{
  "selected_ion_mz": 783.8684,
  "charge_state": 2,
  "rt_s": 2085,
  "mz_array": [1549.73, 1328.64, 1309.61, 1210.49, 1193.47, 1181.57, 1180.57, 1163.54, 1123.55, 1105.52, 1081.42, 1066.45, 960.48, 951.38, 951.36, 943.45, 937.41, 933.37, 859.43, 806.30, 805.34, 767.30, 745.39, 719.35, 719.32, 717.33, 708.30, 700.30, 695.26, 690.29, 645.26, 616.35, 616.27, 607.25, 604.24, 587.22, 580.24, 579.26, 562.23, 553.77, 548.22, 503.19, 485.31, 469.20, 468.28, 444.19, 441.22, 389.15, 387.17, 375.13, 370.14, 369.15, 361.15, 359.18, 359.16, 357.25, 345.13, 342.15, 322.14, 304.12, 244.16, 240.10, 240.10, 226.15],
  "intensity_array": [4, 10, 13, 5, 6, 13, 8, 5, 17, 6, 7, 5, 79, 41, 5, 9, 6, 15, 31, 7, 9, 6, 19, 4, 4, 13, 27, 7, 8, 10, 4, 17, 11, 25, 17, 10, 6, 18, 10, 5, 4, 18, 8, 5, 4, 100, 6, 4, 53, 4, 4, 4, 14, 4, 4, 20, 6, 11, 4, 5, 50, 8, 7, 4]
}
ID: (pyro)-EQFGYTNEMQIPK, 70%
Measured neutral mass: 1565.722 Da
Assignments:
mz,ion
226.15,y2-H2O
240.10,b2
244.16,y2
322.14,int GYT
357.25,y3
369.15,b3-H2O
370.14,b3-NH3
375.13,int NEM
387.17,b3
389.15,int EMQ
444.19,b4
468.28,y4-NH3
469.20,int FGYT
485.31,y4
503.19,int NEMQ
607.25,b5
616.35,y5
690.29,b6-H2O
708.30,b6
719.35,y12-H2O²⁺
745.39,y6
859.43,y7
933.37,b8-H2O
943.45,y8-NH3
951.38,b8
960.48,y8
1123.55,y9
1163.54,y10-NH3
1180.57,y10
1210.49,b10
1309.61,y11-H2O

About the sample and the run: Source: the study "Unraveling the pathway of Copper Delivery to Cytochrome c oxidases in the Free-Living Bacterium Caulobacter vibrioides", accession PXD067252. The sample was prepared from Caulobacter vibrioides NA1000. Sample details: strain: NA1000; material: whole cells. The protein sample was treated with trypsin for digestion. The peptides were measured on timsTOF Pro.